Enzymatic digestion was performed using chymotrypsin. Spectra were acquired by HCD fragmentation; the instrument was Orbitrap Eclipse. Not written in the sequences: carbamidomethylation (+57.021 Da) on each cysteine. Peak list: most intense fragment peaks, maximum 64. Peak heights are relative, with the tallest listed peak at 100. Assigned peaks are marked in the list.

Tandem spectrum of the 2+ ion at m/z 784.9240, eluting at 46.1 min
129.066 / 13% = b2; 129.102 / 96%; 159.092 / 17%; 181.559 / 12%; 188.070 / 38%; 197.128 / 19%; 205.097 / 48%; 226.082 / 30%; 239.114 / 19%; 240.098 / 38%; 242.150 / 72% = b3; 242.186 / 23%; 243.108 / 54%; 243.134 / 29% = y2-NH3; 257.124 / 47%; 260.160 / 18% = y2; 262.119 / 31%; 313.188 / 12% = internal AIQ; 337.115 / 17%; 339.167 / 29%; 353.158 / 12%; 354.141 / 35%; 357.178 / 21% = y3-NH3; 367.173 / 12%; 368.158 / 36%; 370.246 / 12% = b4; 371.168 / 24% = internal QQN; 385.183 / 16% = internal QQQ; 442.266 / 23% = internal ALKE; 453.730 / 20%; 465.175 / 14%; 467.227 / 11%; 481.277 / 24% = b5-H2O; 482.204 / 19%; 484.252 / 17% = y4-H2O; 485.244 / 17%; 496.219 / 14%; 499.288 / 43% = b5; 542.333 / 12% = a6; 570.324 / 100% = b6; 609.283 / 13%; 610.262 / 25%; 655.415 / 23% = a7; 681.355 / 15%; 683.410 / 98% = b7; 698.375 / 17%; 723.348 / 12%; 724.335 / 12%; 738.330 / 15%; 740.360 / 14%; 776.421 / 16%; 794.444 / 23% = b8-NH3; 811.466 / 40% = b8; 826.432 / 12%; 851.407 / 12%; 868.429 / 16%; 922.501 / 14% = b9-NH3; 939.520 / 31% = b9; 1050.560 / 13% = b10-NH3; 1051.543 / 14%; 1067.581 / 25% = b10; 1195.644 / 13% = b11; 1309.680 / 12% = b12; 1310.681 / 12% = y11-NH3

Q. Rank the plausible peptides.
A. {"GALKEAIQQQQNQL": "almost certain, 99%"}

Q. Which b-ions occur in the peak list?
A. b2, b3, b4, b5, b6, b7, b8, b9, b10, b11 and b12.

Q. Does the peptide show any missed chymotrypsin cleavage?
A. The number of missed sites is 1: after L3.

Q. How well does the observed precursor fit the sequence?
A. Calculation gives m/z 784.9232, hence an error of +1.0 ppm.